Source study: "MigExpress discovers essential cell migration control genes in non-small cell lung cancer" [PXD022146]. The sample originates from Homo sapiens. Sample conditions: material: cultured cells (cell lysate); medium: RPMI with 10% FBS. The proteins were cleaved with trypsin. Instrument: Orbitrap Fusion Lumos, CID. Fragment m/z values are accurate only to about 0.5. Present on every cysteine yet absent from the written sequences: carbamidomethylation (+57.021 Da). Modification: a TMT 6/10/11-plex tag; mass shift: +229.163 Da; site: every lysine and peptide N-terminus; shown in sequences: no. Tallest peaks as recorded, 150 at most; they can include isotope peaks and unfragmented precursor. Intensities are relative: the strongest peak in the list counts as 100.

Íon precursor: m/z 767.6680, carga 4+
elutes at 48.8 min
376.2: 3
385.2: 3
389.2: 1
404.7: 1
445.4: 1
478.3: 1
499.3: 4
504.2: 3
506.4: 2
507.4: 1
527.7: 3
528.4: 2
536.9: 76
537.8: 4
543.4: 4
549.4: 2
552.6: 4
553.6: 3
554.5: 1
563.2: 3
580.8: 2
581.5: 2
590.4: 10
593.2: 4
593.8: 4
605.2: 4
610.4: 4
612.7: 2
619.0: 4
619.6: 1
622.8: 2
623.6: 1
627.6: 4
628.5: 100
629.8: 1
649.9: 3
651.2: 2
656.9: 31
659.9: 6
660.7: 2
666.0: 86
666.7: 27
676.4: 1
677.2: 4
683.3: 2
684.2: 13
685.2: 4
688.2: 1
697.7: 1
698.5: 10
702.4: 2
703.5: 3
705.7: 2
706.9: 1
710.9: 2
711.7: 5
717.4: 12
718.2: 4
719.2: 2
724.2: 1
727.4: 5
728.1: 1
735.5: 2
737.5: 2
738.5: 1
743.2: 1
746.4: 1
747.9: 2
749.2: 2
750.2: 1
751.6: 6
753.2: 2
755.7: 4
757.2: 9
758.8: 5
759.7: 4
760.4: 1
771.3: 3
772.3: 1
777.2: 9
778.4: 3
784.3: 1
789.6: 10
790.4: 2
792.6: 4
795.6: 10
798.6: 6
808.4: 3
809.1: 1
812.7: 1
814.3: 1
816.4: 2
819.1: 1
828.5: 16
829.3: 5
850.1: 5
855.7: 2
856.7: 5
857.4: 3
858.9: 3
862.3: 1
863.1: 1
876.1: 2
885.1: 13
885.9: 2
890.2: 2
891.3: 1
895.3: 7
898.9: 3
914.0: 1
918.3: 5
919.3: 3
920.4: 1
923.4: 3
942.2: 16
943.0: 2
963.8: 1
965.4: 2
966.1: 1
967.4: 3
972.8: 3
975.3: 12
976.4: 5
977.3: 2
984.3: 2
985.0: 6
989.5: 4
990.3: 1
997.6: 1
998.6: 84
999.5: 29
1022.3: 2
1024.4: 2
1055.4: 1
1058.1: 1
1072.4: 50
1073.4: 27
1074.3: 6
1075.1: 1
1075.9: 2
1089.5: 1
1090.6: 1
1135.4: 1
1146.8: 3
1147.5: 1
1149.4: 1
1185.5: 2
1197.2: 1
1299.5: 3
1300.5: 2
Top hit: FEVGDIMLIRDHINLPGFSGQNPLR
Certainty: confident, 99%
PTMs: only the fixed ones; Chemical formula: C135[13C]4H220N37[15N]O38S; Calculated mass: 3066.6276 Da; Mass error: +5.0 ppm; Matched intensity: 60%; Cleavages seen: 12 of 24; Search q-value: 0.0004; Species: Homo sapiens; Neutral mass: 3066.643 Da
Ions assigned: y3 385.2 | y4 499.3 | y10++ 536.9 | b13+++ 590.4 | b3 605.2 | b14+++ 628.5 | b15+++ 666.0 | y6 684.2 | y6 isotope 685.2 | b16+++ or y13-NH3++ 698.5 | b17+++ 717.4 | y7 771.3 | y7 isotope 772.3 | b5 777.2 | b5 isotope 778.4 | b19+++ 795.6 | b12++ 828.5 | b13++ 885.1 | y8 918.3 | y8 isotope 919.3 | b14++ 942.2 | y9 975.3 | y9 isotope 976.4 | b15++ 998.6 | y10 1072.4 | y10 isotope 1073.4 | y11 1185.5 | y12 1299.5 | y12 isotope 1300.5